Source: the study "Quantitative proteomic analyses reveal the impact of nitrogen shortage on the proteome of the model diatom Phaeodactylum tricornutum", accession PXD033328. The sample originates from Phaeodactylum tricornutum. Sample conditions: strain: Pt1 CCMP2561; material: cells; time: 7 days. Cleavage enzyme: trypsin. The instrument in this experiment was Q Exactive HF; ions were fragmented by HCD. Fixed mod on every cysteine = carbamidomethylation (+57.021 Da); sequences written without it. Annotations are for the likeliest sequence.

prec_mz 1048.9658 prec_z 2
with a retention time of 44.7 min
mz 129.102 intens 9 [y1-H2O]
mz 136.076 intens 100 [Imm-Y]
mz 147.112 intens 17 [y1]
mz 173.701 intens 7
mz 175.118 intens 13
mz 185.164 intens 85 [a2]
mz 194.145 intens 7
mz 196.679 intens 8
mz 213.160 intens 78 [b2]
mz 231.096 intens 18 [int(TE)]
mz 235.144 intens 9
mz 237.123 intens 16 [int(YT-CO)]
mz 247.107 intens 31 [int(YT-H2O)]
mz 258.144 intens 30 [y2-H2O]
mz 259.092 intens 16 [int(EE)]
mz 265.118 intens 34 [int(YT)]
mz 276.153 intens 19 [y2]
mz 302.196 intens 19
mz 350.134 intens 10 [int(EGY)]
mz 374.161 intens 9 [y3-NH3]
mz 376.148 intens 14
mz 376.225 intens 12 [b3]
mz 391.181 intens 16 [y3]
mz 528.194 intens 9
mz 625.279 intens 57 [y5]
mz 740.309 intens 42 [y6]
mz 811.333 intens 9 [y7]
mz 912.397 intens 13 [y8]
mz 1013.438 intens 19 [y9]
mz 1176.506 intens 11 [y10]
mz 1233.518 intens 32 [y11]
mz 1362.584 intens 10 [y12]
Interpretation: LVYTEEEGYTTADYADEK, probability 99%
Mods: none | Calculated mass: 2095.9110 Da | Bond coverage: 13 of 17 | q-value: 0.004 | Source protein: sulfate adenylyltransferase (PHATRDRAFT_42282, B7GA44) | Location: 327-344 | Protein's organism: Phaeodactylum tricornutum | Neutral mass: 2095.917 Da | Stretches of unproven order: L1-V2, T4-E6, Y14-A15